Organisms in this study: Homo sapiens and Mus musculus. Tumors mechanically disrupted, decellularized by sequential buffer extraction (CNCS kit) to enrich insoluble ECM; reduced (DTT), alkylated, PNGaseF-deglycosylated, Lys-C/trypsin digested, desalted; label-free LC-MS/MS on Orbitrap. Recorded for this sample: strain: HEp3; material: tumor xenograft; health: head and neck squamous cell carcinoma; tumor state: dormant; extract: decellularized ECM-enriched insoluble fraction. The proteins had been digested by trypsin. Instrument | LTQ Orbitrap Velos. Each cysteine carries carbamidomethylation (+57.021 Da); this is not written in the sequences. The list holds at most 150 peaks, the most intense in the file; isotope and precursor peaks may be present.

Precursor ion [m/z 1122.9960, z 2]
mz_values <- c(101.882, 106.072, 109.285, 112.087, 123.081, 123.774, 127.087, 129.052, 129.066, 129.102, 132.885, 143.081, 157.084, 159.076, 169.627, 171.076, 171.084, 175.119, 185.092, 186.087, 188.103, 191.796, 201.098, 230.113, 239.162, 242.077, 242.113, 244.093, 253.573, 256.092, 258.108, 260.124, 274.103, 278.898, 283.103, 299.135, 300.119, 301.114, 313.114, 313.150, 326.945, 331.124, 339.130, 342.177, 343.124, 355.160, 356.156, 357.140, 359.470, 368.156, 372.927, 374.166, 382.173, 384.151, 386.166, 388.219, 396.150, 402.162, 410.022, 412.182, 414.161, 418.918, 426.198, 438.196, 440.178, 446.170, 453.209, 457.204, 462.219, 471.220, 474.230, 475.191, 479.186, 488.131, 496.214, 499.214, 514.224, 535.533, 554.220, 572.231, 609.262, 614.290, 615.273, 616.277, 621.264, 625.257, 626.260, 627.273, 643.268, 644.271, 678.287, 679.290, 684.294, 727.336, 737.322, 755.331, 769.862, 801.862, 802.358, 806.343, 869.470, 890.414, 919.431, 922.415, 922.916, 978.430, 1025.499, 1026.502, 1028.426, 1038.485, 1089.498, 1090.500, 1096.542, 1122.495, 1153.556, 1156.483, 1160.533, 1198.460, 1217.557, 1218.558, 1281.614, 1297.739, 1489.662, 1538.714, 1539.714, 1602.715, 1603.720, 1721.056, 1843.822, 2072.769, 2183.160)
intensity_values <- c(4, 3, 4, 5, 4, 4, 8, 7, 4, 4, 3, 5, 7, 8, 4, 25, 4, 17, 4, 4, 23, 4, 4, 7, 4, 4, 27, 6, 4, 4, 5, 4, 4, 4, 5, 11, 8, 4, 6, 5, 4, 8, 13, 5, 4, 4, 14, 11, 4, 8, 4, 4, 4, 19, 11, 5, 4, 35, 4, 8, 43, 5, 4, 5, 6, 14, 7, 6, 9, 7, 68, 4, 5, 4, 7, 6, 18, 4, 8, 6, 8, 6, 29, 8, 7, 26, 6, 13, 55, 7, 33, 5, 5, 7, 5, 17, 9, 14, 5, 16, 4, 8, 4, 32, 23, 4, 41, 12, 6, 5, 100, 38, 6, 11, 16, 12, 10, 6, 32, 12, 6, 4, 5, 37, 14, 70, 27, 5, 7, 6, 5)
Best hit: GDTGAP(ox)GAP(ox)GSQGAP(ox)GLQGM(ox)P(ox)GER
P(correct): 0.70
Annotation: imm(R-NH3) at 112.087, internal GA at 129.066, internal P(ox)G-CO at 143.081, internal TG at 159.076, internal P(ox)G at 171.076, y(1) at 175.119, internal AP(ox) at 185.092, internal QG at 186.087, internal TGA at 230.113, internal GAP(ox) at 242.113, b(3)-H2O at 256.092, internal P(ox)GS at 258.108, b(3) at 274.103, internal GAP(ox)G at 299.135, internal P(ox)GE at 300.119, b(4)-H2O at 313.114, internal AP(ox)GA at 313.150, b(4) at 331.124, internal P(ox)GAP(ox) at 355.160, a(5) at 374.166, b(5)-H2O at 384.151, internal P(ox)GSQ at 386.166, b(5) at 402.162, internal P(ox)GAP(ox)G at 412.182, internal QGM(ox)P(ox) at 446.170, y(4)-NH3 at 457.204, y(4) at 474.230, internal P(ox)GAP(ox)GS at 499.214, internal P(ox)GSQGA at 514.224, b(7)-H2O at 554.220, b(7) at 572.231, y(6)-CH4SO at 614.290, a(8) at 615.273, internal P(ox)GLQGM(ox) at 616.277, y(5) at 621.264, b(8)-H2O at 625.257, b(8)-H2O M+1 at 626.260, b(8) at 643.268, b(8) M+1 at 644.271, y(6) at 678.287, y(6) M+1 at 679.290, y(16)-CH4SO²⁺ at 769.862, y(16)²⁺ at 801.862, y(16)²⁺ M+1 at 802.358, y(7) at 806.343, y(19)-CH4SO²⁺ at 890.414, y(8) at 919.431, y(19)²⁺ at 922.415, y(19)²⁺ M+1 at 922.916, y(10)-CH4SO at 1025.499, y(10)-CH4SO M+1 at 1026.502, b(12) at 1028.426, y(10) at 1089.498, y(10) M+1 at 1090.500, y(11)-CH4SO at 1096.542, y(12)-CH4SO at 1153.556, b(14) at 1156.483, y(11) at 1160.533, y(12) at 1217.557, y(12) M+1 at 1218.558, y(13)-CH4SO at 1281.614, y(15) at 1489.662, y(16)-CH4SO at 1538.714, y(16)-CH4SO M+1 at 1539.714, y(16) at 1602.715, y(16) M+1 at 1603.720, y(19) at 1843.822